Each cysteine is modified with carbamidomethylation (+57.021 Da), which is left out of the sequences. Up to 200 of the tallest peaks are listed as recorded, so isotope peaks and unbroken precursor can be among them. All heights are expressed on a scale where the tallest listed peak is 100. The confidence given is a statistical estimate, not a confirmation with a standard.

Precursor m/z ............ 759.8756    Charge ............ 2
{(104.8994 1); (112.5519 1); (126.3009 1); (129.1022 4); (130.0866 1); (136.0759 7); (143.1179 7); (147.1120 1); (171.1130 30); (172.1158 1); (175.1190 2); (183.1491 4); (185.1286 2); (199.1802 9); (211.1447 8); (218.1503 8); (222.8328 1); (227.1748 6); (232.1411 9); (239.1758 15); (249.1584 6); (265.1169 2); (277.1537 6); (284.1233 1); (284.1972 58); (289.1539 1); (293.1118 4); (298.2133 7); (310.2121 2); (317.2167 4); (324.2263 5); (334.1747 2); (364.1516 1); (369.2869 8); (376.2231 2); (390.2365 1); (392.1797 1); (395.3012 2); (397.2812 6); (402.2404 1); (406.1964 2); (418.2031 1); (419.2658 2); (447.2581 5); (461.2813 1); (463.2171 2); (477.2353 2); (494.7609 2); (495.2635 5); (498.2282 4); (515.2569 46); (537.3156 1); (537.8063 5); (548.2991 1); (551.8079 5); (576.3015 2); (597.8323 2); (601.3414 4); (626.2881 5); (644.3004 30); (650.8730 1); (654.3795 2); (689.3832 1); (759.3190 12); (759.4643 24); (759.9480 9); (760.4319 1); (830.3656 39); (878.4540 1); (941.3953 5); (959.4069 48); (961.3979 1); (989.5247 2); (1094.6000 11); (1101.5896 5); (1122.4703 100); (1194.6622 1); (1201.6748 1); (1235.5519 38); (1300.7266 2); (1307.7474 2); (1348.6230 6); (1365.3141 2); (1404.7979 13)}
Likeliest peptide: VAIIYEADEPGEGR
Estimated probability: 0.99
PTMs: none
Chemical formula: C66H103N17O24
Calculated mass: 1517.7362 Da
Precursor mass error: +0.3 ppm
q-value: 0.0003
Protein's organism: Sordaria macrospora
Labelled peaks: [(1122.4703, "y10+"), (284.1972, "b3+"), (959.4069, "y9+"), (515.2569, "y5+"), (830.3656, "y8+"), (1235.5519, "y11+"), (644.3004, "y6+"), (171.1130, "b2+"), (199.1802, "internal II-CO"), (232.1411, "y2+"), (369.2869, "a4+"), (136.0759, "imm Y"), (298.2133, "internal AII"), (143.1179, "a2+"), (249.1584, "internal IY-CO"), (277.1537, "internal IY"), (397.2812, "b4+"), (227.1748, "internal II"), (626.2881, "y6-H2O+"), (941.3953, "y9-H2O+"), (293.1118, "internal YE"), (498.2282, "y5-NH3+"), (185.1286, "internal AI"), (406.1964, "internal IYE"), (175.1190, "y1+"), (477.2353, "internal IYEA"), (265.1169, "internal YE-CO"), (689.3832, "b6+"), (364.1516, "internal YEA"), (418.2031, "y4+"), (284.1233, "internal EPG"), (172.1158, "b2+ 13C"), (390.2365, "internal IIY")]

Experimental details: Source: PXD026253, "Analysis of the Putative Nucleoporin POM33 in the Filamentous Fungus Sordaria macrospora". Species: Sordaria macrospora. Recorded for this sample: material: mycelium; medium: biomalt maize medium (BMM), liquid; time: 3 days growth; extract: anti-TagRFP-T pulldown, in-gel tryptic digest. Proteins were cut into peptides with trypsin. The instrument in this experiment was Q Exactive HF. The peak lists were processed by MaxQuant, which moves fragments of known charge to their 1+ m/z.